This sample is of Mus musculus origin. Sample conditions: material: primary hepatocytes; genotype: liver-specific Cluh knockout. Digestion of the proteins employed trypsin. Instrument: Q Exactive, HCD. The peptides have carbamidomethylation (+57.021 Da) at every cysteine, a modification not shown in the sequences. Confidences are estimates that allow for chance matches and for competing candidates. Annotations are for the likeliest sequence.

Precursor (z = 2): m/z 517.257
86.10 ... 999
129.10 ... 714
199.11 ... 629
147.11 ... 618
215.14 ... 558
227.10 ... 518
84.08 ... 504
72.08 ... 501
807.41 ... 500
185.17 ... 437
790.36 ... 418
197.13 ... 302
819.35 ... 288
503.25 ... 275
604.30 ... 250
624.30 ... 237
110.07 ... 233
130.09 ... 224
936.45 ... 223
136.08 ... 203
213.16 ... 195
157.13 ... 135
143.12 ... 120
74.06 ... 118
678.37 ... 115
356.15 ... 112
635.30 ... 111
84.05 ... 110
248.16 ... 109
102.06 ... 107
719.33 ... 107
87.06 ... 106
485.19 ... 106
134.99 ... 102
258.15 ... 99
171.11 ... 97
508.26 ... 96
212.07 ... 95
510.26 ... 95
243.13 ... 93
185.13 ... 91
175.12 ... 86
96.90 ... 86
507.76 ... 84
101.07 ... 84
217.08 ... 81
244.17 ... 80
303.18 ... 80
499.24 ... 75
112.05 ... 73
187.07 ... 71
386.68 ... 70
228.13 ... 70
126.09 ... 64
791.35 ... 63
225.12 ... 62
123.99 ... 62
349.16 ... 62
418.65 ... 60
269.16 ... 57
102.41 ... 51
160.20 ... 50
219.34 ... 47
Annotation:
ion	m/z
y1	147.11
y2	248.16
y6	678.37
y7	807.41
y8	936.45
b2	227.10
b3	356.15
b4	485.19
y1-H2O	129.10
y1-NH3	130.09
a2	199.11
precursor-H2O²⁺	508.26
Imm-T	74.06
Imm-E-H2O	84.05
Imm-K-NH3	84.08
Imm-L/I	86.10
Imm-E	102.06
Sequence: PEEESTLTK [99%]
Calculated monoisotopic mass: 1032.4975 Da | Matched intensity: 47% | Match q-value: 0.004 | Measured neutral mass: 1032.499 Da | Peptide ends: one end was not made by the enzyme | Order not fixed by the main ion series: S5-L7